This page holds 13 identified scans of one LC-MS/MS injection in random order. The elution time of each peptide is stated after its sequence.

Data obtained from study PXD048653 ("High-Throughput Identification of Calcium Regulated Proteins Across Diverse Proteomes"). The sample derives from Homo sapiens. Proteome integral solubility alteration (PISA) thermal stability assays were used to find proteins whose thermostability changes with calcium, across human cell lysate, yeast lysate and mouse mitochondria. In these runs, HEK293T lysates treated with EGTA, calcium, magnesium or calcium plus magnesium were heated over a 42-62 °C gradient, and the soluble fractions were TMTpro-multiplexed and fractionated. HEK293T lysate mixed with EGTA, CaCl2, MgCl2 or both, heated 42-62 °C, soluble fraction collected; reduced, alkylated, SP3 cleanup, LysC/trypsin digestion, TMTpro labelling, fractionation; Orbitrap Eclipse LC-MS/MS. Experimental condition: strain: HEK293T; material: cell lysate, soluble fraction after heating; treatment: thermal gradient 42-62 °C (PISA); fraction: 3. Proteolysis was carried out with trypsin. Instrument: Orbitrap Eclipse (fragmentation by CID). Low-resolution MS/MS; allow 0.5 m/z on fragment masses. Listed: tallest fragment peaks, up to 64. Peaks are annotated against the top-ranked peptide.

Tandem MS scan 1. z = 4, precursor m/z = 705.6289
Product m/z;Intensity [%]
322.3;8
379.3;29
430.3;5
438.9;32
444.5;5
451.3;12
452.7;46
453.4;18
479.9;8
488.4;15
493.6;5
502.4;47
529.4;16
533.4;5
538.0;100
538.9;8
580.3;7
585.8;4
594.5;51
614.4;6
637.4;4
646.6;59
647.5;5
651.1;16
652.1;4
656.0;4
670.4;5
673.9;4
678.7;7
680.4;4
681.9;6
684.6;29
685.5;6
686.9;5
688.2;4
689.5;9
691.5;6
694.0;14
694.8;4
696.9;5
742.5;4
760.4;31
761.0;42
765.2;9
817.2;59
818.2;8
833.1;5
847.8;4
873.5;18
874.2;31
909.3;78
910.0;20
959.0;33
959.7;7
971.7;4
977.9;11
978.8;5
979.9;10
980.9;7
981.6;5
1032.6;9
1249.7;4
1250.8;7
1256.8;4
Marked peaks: 451.3 (y1 +K[TMTpro]), 614.4 (y2 +Y), 742.5 (y3 +Q), 533.4 (y6^2 +GEH), 646.6 (y8^2 +PE), 760.4 (y10^2 +DL), 817.2 (y11^2 +L), 873.5 (y12^2 +I), 909.3 (y13^2 +A), 959.0 (y14^2 +V), 529.4 (b2 +[TMTpro]-SH), 322.3 (b3^2 +N), 379.3 (b4^2 +N), 452.7 (b5^2 +F), 502.4 (b6^2 +V), 538.0 (b7^2 +A), 594.5 (b8^2 +I), 651.1 (b9^2 +L), 765.2 (b11^2 +DL), 694.0 (y9-H2O^2)
Sequence: [TMTpro]-SHNNFVAILDLPEGEHQYK[TMTpro]
How sure: 0.99
Recorded at 101.7 min

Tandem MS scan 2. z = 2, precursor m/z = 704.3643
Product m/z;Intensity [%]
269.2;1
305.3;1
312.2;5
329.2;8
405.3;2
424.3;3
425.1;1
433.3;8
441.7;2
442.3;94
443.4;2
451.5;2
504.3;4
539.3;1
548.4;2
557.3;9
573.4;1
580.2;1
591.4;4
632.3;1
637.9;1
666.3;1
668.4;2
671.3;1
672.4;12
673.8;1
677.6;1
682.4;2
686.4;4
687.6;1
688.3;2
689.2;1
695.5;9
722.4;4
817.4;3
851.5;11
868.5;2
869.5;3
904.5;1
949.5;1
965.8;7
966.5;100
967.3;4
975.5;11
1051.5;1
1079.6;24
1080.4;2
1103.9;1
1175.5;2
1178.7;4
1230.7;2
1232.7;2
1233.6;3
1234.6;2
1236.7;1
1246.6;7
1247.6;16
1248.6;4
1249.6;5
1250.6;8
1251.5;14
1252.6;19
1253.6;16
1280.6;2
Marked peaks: 329.2 (y3 +PGR), 442.3 (y4 +I), 557.3 (y5 +D), 686.4 (y6 +E), 817.4 (y7 +M), 975.5 (y9 +AS), 433.3 (b1 +[TMTpro]-Q), 504.3 (b2 +A), 591.4 (b3 +S), 722.4 (b4 +M), 851.5 (b5 +E), 966.5 (b6 +D), 1079.6 (b7 +I), 1233.6 (b9 +PG), 312.2 (y3-NH3), 424.3 (y4-H2O), 695.5 (precursor-H2O^2), 425.1 (y4-H2O M+1), 443.4 (y4 M+1), 687.6 (y6 M+1), 1080.4 (b7 M+1), 1234.6 (b9 M+1)
Sequence: [TMTpro]-QASMEDIPGR
How sure: 0.99
Recorded at 30.3 min

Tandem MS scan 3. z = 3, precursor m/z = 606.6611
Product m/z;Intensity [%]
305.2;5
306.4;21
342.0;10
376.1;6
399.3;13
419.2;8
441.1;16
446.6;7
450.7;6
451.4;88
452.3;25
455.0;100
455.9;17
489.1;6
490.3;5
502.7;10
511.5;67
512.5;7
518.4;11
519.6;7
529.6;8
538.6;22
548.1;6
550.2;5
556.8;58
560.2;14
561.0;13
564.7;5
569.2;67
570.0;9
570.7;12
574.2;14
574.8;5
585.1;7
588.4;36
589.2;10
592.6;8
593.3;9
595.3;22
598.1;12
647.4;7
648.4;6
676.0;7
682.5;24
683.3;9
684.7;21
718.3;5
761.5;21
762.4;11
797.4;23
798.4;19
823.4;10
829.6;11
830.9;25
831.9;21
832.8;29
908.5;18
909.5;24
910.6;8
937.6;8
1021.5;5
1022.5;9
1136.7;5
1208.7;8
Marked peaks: 451.4 (y1 +K[TMTpro]), 306.4 (y2^2 +C[Carbamidomethyl]), 682.5 (y3 +A), 342.0 (y3^2), 797.4 (y4 +D), 399.3 (y4^2), 419.2 (b1 +[TMTpro]-N), 518.4 (b2 +V), 647.4 (b3 +E), 761.5 (b4 +N), 908.5 (b5 +F), 455.0 (b5^2), 1021.5 (b6 +L), 511.5 (b6^2), 1136.7 (b7 +D), 569.2 (b7^2), 684.7 (b9^2 +AC[Carbamidomethyl]), 593.3 (y2-H2O), 452.3 (y1 M+1), 683.3 (y3 M+1), 762.4 (b4 M+1)
Sequence: [TMTpro]-NVENFLDAC[Carbamidomethyl]K[TMTpro]
How sure: 0.99
Recorded at 90.0 min

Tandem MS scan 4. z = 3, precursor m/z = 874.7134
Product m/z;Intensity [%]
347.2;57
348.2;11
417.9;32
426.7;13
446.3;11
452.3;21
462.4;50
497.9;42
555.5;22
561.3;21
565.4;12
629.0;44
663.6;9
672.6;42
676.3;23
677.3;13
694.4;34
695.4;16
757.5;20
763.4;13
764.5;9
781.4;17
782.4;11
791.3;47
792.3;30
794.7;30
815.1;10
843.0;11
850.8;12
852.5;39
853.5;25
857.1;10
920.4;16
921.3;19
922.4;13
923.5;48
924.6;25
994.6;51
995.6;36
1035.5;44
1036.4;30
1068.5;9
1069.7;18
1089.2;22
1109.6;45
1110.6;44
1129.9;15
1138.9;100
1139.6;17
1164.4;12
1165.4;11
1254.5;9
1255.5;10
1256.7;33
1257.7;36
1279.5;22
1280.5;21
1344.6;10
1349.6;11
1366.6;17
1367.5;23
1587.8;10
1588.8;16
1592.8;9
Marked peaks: 347.2 (y3 +DGR), 446.3 (y4 +V), 561.3 (y5 +D), 676.3 (y6 +D), 791.3 (y7 +D), 920.4 (y8 +E), 1035.5 (y9 +D), 1164.4 (y10 +E), 1279.5 (y11 +D), 1366.6 (y12 +S), 757.5 (y13^2 +F), 815.1 (y14^2 +D), 921.3 (y17^2 +AAA), 452.3 (b1 +[TMTpro]-F), 565.4 (b2 +L), 694.4 (b3 +E), 781.4 (b4 +S), 852.5 (b5 +A), 923.5 (b6 +A), 462.4 (b6^2), 994.6 (b7 +A), 497.9 (b7^2), 1109.6 (b8 +D), 555.5 (b8^2), 1256.7 (b9 +F), 629.0 (b9^2), 672.6 (b10^2 +S), 1587.8 (b12 +DE), 794.7 (b12^2), 1089.2 (b17^2), 1138.9 (b18^2 +V), 763.4 (b4-H2O), 663.6 (b10-H2O^2), 843.0 (b13-H2O^2), 677.3 (y6 M+1), 695.4 (b3 M+1), 782.4 (b4 M+1), 792.3 (y7 M+1), 853.5 (b5 M+1), 924.6 (b6 M+1), 995.6 (b7 M+1), 1036.4 (y9 M+1), 1165.4 (y10 M+1), 1280.5 (y11 M+1)
Sequence: [TMTpro]-FLESAAADFSDEDEDDDVDGR
How sure: 0.99
Recorded at 120.7 min

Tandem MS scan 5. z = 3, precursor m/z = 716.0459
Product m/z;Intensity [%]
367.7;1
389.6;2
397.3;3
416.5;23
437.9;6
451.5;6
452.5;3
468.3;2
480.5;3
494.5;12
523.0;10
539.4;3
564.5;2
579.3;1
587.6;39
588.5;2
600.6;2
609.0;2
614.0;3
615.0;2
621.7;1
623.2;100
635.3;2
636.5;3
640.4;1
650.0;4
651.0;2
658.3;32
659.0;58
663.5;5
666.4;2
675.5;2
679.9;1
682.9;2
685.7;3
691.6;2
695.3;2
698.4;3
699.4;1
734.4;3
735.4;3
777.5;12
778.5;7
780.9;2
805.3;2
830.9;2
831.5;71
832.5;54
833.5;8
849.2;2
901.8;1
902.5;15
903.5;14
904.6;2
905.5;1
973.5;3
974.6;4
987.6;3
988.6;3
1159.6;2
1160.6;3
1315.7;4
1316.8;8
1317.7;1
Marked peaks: 451.5 (y3 +LYR), 734.4 (y6 +PGE), 831.5 (y7 +P), 416.5 (y7^2), 902.5 (y8 +A), 973.5 (y9 +A), 685.7 (y13^2), 663.5 (b3 +[TMTpro]-TAW), 777.5 (b4 +N), 987.6 (b6 +PL), 494.5 (b6^2), 523.0 (b7^2 +G), 587.6 (b8^2 +E), 623.2 (b9^2 +A), 1315.7 (b10 +A), 658.3 (b10^2), 614.0 (b9-H2O^2), 778.5 (b4 M+1)
Sequence: [TMTpro]-TAWNPLGEAAPPGELYR
How sure: 0.99
Recorded at 113.6 min

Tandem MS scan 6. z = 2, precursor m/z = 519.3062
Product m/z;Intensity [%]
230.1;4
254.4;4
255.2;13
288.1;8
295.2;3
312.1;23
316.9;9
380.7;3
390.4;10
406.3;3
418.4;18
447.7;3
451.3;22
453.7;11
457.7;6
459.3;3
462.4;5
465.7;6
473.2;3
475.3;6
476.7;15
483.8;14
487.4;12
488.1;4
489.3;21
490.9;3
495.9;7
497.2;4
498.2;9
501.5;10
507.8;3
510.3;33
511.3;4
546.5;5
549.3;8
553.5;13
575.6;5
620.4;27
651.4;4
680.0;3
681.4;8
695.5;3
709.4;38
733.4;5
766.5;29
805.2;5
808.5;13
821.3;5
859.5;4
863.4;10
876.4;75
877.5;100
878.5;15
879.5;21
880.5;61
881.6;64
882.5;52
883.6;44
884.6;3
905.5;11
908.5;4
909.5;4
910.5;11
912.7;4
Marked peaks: 549.3 (y5), 620.4 (y6 +A), 418.4 (b1 +[TMTpro]-L), 489.3 (b2 +A), 546.5 (b3 +G), 709.4 (b4 +Y), 766.5 (b5 +G), 863.4 (b6 +P), 255.2 (y2-NH3), 312.1 (y3-NH3), 475.3 (y4-NH3), 390.4 (a1), 681.4 (a4), 510.3 (precursor-H2O^2)
Sequence: [TMTpro]-LAGYGPR
How sure: 0.99
Recorded at 26.7 min

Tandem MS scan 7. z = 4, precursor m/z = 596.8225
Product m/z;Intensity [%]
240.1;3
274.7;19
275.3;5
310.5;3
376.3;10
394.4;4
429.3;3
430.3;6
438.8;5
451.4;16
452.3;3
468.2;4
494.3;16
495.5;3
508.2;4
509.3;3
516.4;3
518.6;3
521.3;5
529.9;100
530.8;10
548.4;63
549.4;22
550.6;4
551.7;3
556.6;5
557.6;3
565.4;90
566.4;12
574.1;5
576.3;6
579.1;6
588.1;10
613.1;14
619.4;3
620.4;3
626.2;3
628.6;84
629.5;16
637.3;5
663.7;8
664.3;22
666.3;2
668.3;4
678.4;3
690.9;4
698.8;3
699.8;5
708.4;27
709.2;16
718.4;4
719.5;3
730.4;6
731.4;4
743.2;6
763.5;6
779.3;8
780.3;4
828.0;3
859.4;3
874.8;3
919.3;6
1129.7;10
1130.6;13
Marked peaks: 451.4 (y1 +K[TMTpro]), 548.4 (y2 +P), 274.7 (y2^2), 619.4 (y3 +A), 628.6 (y11^2), 664.3 (y12^2 +A), 763.5 (y14^2 +QA), 828.0 (y15^2 +E), 376.3 (b1 +[TMTpro]-A), 859.4 (b5), 529.9 (b7^2 +QA), 1129.7 (b8 +A), 565.4 (b8^2), 452.3 (y1 M+1), 549.4 (y2 M+1)
Sequence: [TMTpro]-APEQEQAAPGPAAGGEAPK[TMTpro]
How sure: 0.99
Recorded at 31.1 min

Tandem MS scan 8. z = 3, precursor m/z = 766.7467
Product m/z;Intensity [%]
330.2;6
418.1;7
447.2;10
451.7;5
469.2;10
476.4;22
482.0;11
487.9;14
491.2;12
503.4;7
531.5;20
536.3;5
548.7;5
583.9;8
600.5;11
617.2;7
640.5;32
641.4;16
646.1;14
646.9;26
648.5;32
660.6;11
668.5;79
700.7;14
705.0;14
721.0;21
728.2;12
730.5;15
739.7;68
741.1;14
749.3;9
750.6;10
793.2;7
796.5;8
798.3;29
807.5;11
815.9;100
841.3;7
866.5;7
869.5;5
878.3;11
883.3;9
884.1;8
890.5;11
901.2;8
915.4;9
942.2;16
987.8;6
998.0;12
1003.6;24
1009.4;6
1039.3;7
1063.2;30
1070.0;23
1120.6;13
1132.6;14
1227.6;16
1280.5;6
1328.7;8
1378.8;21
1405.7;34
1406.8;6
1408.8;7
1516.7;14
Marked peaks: 617.2 (y5), 730.5 (y6 +I), 890.5 (y7 +C[Carbamidomethyl]), 1003.6 (y8 +L), 1132.6 (y9 +E), 646.9 (y10^2 +C[Carbamidomethyl]), 1405.7 (y11 +L), 815.9 (y13^2 +PQ), 418.1 (b1 +[TMTpro]-L), 531.5 (b2 +I), 668.5 (b3 +H), 447.2 (b5^2 +PQ), 583.9 (b7^2 +LC[Carbamidomethyl]), 648.5 (b8^2 +E), 1408.8 (b9 +L), 705.0 (b9^2), 841.3 (b11^2 +C[Carbamidomethyl]I), 998.0 (b14^2 +EAL), 503.4 (a2), 640.5 (a3), 1406.8 (y11 M+1)
Sequence: [TMTpro]-LIHPQLC[Carbamidomethyl]ELC[Carbamidomethyl]IEALER
How sure: 0.99
Recorded at 129.6 min

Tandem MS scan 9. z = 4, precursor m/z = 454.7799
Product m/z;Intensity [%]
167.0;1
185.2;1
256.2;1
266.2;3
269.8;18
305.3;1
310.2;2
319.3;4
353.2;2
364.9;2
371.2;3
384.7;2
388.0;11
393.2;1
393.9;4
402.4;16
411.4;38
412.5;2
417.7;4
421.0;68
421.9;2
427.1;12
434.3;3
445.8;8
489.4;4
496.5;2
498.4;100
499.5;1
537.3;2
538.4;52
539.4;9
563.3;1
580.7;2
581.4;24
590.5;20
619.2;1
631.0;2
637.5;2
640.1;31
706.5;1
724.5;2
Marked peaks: 538.4 (y2 +SK[TMTpro]), 269.8 (y2^2), 637.5 (y3 +V), 319.3 (y3^2), 411.4 (y5^2 +PS), 498.4 (b3^2 +[TMTpro]-EEK[TMTpro]), 590.5 (b5^2 +PS), 640.1 (b6^2 +V), 402.4 (y5-H2O^2), 581.4 (b5-H2O^2), 539.4 (y2 M+1)
Sequence: [TMTpro]-EEK[TMTpro]PSVSK[TMTpro]
How sure: 0.99
Recorded at 28.8 min

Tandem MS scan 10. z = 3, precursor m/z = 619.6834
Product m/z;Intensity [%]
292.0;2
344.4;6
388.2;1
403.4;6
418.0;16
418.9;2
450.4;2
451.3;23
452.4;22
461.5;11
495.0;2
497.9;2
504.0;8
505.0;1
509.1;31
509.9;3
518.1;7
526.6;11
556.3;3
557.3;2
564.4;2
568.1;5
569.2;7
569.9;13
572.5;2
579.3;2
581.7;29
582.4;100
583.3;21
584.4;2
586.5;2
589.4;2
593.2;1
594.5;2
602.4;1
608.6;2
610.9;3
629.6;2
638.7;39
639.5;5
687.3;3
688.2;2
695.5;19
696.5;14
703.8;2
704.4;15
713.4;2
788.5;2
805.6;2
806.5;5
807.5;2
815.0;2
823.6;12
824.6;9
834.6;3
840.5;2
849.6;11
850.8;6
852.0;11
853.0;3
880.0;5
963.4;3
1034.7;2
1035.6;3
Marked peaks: 451.3 (y1 +K[TMTpro]), 582.4 (y2 +M), 695.5 (y3 +I), 823.6 (y4 +Q), 556.3 (b2 +[TMTpro]-NH), 687.3 (b3 +M), 344.4 (b3^2), 834.6 (b4 +F), 418.0 (b4^2), 461.5 (b5^2 +S), 1034.7 (b6 +I), 518.1 (b6^2), 581.7 (b7^2 +Q), 638.7 (b8^2 +I), 509.1 (b6-H2O^2), 557.3 (b2 M+1), 583.3 (y2 M+1)
Sequence: [TMTpro]-NHMFSIQIMK[TMTpro]
How sure: 0.99
Recorded at 92.1 min

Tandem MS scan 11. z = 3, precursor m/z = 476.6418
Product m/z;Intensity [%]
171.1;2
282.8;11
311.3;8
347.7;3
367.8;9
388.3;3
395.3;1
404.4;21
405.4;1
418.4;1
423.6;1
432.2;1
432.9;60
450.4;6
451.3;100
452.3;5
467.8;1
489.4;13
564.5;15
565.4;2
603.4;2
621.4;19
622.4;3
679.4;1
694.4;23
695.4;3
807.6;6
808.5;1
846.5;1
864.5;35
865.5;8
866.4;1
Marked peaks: 451.3 (y1 +K[TMTpro]), 564.5 (y2 +L), 282.8 (y2^2), 621.4 (y3 +G), 311.3 (y3^2), 367.8 (y4^2 +L), 565.4 (b2 +[TMTpro]-IF), 694.4 (b3 +E), 347.7 (b3^2), 807.6 (b4 +L), 404.4 (b4^2), 864.5 (b5 +G), 489.4 (b6^2 +L), 452.3 (y1 M+1), 622.4 (y3 M+1), 695.4 (b3 M+1), 808.5 (b4 M+1), 865.5 (b5 M+1)
Sequence: [TMTpro]-IFELGLK[TMTpro]
How sure: 0.99
Recorded at 129.0 min

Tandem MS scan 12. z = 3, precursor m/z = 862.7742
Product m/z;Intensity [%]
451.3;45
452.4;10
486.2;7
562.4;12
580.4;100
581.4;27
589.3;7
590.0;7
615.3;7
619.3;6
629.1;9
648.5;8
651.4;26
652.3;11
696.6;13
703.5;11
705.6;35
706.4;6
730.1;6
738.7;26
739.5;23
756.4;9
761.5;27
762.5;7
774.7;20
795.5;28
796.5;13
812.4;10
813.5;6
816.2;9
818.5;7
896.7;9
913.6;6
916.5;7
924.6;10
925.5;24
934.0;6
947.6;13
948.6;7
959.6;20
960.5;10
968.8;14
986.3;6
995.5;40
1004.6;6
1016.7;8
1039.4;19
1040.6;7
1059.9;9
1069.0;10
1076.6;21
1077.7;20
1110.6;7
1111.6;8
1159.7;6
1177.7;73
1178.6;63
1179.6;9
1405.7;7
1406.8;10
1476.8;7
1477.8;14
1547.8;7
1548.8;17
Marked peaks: 451.3 (y1 +K[TMTpro]), 580.4 (y2 +E), 651.4 (y3 +A), 795.5 (y5 +GS), 924.6 (y6 +E), 1110.6 (y8 +AD), 705.6 (y11^2 +PMA), 913.6 (y15^2), 648.5 (b3 +[TMTpro]-TEL), 761.5 (b4 +L), 818.5 (b5 +G), 947.6 (b6 +E), 1076.6 (b7 +E), 1177.7 (b8 +T), 589.3 (b8^2), 1405.7 (b10 +PM), 703.5 (b10^2), 1476.8 (b11 +A), 1547.8 (b12 +A), 774.7 (b12^2), 896.7 (b14^2 +DE), 968.8 (b16^2 +GS), 1069.0 (b18^2 +AE), 562.4 (y2-H2O), 696.6 (y11-H2O^2), 1159.7 (b8-H2O), 629.1 (b9-H2O^2), 730.1 (b11-H2O^2), 959.6 (b16-H2O^2), 452.4 (y1 M+1), 581.4 (y2 M+1), 652.3 (y3 M+1), 762.5 (b4 M+1), 796.5 (y5 M+1), 948.6 (b6 M+1), 1178.6 (b8 M+1)
Sequence: [TMTpro]-TELLGEETPMAADEGSAEK[TMTpro]
How sure: 0.99
Recorded at 82.4 min

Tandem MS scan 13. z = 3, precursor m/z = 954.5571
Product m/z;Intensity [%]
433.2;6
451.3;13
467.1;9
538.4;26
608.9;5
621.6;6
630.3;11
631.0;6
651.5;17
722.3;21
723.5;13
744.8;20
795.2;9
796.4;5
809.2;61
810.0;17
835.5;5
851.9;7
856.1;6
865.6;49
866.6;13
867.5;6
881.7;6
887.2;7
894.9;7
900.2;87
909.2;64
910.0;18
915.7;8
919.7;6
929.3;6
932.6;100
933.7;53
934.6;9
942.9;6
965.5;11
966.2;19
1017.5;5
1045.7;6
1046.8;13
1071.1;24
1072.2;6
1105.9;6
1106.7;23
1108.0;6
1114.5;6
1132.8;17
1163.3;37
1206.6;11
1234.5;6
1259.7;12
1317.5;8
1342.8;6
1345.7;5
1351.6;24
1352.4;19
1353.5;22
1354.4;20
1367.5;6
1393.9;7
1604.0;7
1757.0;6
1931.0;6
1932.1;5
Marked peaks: 451.3 (y1 +K[TMTpro]), 538.4 (y2 +S), 651.5 (y3 +L), 722.3 (y4 +A), 835.5 (y5 +I), 932.6 (y6 +P), 467.1 (y6^2), 1045.7 (y7 +L), 1132.8 (y8 +S), 433.2 (b1 +[TMTpro]-Q), 1259.7 (b6), 630.3 (b6^2), 809.2 (b9^2 +PME), 865.6 (b10^2 +I), 909.2 (b11^2 +S), 965.5 (b12^2 +L), 1071.1 (b14^2 +PI), 900.2 (b11-H2O^2), 744.8 (b8^2 or y11-H2O^2), 723.5 (y4 M+1), 933.7 (y6 M+1)
Sequence: [TMTpro]-QSYK[TMTpro]GSPMEISLPIALSK[TMTpro]
How sure: 0.99
Recorded at 135.2 min